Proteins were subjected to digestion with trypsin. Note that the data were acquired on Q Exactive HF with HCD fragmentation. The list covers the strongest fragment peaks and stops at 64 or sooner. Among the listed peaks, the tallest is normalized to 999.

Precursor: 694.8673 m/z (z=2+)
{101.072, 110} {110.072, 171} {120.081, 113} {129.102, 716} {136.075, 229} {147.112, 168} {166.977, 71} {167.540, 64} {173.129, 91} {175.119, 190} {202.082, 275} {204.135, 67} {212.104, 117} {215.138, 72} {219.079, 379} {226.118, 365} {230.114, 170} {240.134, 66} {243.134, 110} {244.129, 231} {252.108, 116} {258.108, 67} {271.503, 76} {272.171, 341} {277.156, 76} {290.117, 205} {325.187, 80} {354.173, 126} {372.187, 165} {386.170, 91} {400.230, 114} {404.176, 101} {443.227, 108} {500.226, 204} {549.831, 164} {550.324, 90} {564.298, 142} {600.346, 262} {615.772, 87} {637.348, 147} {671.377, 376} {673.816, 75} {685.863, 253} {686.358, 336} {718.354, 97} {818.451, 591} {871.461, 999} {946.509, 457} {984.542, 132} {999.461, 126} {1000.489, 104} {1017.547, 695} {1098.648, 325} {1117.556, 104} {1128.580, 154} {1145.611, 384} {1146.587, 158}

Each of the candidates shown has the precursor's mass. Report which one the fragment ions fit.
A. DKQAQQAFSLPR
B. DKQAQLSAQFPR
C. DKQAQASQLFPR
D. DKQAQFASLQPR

The answer is D, DKQAQFASLQPR. b and y ion matches: 11 for A, 11 for B, 11 for C and 15 for D.

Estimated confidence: high
Peak labels:
ion	m/z
imm Q	101.072
imm F	120.081
y1	175.119
b2-18	226.118
b2	244.129
y2	272.171
b3-18	354.173
b3	372.187
y3	400.230
b4	443.227
y10-18^2	564.298
y5	600.346
y11^2	637.348
y6	671.377
prec-18^2	685.863
prec-17^2	686.358
b6	718.354
y7	818.451
y8	946.509
y9	1017.547
b10	1117.556
y10-17	1128.580
y10	1145.611